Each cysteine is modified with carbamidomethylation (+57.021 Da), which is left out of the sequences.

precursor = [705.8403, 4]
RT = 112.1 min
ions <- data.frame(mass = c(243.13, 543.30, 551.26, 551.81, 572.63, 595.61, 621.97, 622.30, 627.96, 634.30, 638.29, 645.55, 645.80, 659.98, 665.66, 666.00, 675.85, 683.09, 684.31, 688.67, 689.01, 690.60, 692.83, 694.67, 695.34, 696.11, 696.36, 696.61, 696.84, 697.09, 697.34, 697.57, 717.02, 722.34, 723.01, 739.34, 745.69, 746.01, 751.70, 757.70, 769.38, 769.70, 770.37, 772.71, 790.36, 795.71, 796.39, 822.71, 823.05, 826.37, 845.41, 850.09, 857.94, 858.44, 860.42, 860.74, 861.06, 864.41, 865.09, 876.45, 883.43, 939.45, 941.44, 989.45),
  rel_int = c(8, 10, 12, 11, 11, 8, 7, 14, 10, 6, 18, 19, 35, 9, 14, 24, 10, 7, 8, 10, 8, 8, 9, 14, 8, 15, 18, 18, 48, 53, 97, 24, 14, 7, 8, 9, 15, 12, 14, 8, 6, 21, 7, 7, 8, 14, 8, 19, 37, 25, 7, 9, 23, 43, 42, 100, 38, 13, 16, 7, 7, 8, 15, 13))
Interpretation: [Carbamyl]-FVRPSADEFHLDHTSVLSTSDFGGR
ID confidence: very low, 35%
Fragment assignments: b(4) 543.30, y(5) 551.26, b(16)(3+) 627.96, y(6) 638.29, b(17)(3+) 665.66, b(17)(3+) isotope 666.00, b(18)(3+) 694.67, y(7) 739.34, b(21)(3+) 795.71, y(15)(2+) 796.39, y(8) 826.37, y(9) 939.45, b(16)(2+) 941.44

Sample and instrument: Species: Mus musculus. Cross-linking mass spectrometry with the MS-cleavable cross-linker DSSO was used to map protein-protein interactions and complex architecture in synaptosome and microsome fractions from mouse hippocampus and cerebellum. Each preparation was fractionated by strong cation exchange and the later, higher-charged fractions were analysed by LC-MS. Sample details: run type: fraction series; strain: C57BL/6; material: cerebellum; extract: synaptosome fraction; treatment: DSSO cross-linking; fraction: SCX fraction 17. Protease for the digest: trypsin. Data were collected with CID fragmentation on LTQ Orbitrap Elite.